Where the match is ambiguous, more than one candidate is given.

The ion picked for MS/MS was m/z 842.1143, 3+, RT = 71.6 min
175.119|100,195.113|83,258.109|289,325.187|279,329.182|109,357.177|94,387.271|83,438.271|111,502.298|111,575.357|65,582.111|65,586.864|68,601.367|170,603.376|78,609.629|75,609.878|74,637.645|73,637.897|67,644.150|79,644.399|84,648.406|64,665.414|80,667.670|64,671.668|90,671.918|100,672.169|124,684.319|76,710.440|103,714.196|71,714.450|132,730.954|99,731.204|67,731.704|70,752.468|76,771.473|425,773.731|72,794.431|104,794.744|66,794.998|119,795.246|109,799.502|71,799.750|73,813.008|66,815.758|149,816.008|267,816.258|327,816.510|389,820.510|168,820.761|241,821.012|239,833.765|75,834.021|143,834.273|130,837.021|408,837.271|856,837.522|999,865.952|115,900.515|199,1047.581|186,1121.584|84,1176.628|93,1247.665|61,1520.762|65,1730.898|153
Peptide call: AN(+0.98)AVPVQIPIGSEAEFEGIVDLVR [95%]
Modifications: deamidation on N2
Calculated monoisotopic mass: 2523.3221 Da
Explained intensity: 29%
Cleavages seen: 14 of 23
From protein: Elongation factor G 2 (fusB, P74228)
Precursor neutral mass: 2523.321 Da
Fragment assignments: 175.119 [y1]; 387.271 [y3]; 502.298 [y4]; 601.367 [y5]; 714.450 [y6]; 771.473 [y7]; 900.515 [y8]; 1047.581 [y9]; 1176.628 [y10]; 1247.665 [y11]; 1520.762 [y14]; 1730.898 [y16]; 865.952 [y16++]; 258.109 [b3]; 357.177 [b4]; 329.182 [a4]; 325.187 [PVQ internal]; 438.271 [PVQI internal]; 648.406 [PVQIPI internal]

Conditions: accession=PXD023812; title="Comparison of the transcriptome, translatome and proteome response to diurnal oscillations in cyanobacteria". The sample is from Synechocystis sp. PCC 6803 substr. GT-I. The sample: strain: PCC 6803 substrain GT-I; material: cells; medium: BG-11; setting: turbidostat photobioreactor, artificial day-night light regime, 7% CO2. Proteins were proteolysed with trypsin. Mass spectrometer: Q Exactive HF. Fragmentation method: HCD.